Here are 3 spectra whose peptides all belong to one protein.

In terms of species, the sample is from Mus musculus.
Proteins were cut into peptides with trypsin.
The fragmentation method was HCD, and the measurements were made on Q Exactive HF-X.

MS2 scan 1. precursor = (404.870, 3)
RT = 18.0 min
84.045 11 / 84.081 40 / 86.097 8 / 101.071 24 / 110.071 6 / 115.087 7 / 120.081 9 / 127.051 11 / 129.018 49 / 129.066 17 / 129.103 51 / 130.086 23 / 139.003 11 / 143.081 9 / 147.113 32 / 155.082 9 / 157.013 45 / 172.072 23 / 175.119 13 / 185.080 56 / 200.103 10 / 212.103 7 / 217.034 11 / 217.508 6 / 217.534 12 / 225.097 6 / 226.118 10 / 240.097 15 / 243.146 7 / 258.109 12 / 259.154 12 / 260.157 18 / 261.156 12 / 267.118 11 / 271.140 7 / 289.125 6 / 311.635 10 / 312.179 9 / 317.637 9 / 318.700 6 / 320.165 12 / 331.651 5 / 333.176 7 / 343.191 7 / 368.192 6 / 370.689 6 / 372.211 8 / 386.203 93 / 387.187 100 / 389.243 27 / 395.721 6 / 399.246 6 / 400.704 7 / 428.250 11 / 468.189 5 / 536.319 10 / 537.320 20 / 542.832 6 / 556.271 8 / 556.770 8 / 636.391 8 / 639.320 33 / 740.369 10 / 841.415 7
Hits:
1. GAAATTTPTEHR (high, 99%)
Annotation: y5 (639.320), a2 (101.071), b2 (129.066), y1 (175.119), y5²⁺ (320.165), imm. E-H2O (84.045), y6 (740.369), b3 (200.103), y2 (312.179), b7-H2O (556.271), b4 (271.140), y7 (841.415), a4 (243.146), y6²⁺ (370.689), imm. H (110.071)

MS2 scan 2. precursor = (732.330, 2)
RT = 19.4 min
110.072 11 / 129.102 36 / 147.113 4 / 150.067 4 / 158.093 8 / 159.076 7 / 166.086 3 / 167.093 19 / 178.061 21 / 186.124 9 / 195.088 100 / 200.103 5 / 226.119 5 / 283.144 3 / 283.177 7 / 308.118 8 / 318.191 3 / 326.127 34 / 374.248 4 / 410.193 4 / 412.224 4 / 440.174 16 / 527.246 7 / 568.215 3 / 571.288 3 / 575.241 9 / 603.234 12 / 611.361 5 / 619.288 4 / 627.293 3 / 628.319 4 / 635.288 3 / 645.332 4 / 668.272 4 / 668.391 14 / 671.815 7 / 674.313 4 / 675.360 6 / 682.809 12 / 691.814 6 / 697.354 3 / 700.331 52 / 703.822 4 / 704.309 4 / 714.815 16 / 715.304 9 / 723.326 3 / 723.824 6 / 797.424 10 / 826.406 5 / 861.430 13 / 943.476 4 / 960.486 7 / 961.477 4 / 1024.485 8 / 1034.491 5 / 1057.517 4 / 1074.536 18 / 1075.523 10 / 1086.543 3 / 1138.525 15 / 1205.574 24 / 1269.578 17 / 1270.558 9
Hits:
1. GHMNYEGPGM[Oxidation]ARK (high, 99%)
Annotation: b2 (195.088), precursor-CH4SO²⁺ (700.331), y1-H2O (129.102), b3 (326.127), y11-CH4SO (1205.574), a2 (167.093), y10-CH4SO (1074.536), y11 (1269.578), b4 (440.174), y10 (1138.525), y8 (861.430), b5 (603.234), imm. H (110.072), y8-CH4SO (797.424), a5 (575.241), y9 (1024.485), b3-H2O (308.118), y9-CH4SO (960.486), y12-CH4SO²⁺ (671.815), precursor-NH3²⁺ (723.824), y6 (675.360), y6-CH4SO (611.361), y12²⁺ (703.822), y3 (374.248), y1 (147.113), precursor-H2O²⁺ (723.326), y11²⁺ (635.288)

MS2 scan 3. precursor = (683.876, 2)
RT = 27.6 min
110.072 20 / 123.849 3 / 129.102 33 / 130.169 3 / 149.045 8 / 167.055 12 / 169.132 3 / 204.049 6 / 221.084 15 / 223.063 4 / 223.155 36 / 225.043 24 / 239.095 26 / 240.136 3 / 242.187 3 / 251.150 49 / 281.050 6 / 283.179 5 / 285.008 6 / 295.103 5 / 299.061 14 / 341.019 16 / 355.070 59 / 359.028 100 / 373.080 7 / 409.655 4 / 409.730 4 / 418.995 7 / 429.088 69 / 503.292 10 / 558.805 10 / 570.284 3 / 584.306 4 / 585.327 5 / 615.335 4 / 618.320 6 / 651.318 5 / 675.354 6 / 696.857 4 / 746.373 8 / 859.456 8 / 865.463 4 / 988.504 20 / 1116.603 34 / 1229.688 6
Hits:
1. HLKEIQDLQSR (high, 99%)
Annotation: b2 (251.150), a2 (223.155), y9 (1116.603), imm. H (110.072), y8 (988.504), y4 (503.292), y9²⁺ (558.805), y7 (859.456), y6 (746.373), y5 (618.320), y10 (1229.688), precursor-NH3²⁺ (675.354), y10²⁺ (615.335)

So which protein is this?
Serine/threonine-protein kinase WNK1 (Wnk1, P83741).